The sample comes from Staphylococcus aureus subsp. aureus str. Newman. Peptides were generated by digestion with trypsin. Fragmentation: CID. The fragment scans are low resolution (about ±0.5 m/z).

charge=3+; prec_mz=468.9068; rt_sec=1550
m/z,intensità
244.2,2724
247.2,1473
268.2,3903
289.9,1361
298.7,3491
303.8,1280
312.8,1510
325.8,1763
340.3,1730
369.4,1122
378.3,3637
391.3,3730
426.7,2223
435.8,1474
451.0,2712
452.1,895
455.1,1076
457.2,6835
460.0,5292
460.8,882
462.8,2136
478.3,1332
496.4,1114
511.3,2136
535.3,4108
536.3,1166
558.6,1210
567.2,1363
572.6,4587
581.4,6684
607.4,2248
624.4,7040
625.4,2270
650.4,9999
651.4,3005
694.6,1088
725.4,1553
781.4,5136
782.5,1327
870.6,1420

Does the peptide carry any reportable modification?
No, nothing to report.

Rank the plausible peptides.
{"QREPLMDGPHPK": "confident"}

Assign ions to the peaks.
mz,ion
244.2,y2+
268.2,y5++ or b2-NH3+
312.8,b5++
325.8,y6++
369.4,b6-H2O++
378.3,b6++
391.3,y7++
435.8,b7++
478.3,y4+
496.4,y9++
511.3,b4+
535.3,y5+
536.3,y5+ 13C
581.4,b10++
607.4,b5-NH3+
624.4,b5+
625.4,b5+ 13C
650.4,y6+
651.4,y6+ 13C
781.4,y7+
782.5,y7+ 13C

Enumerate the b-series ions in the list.
b4, b5, b6, b7 and b10.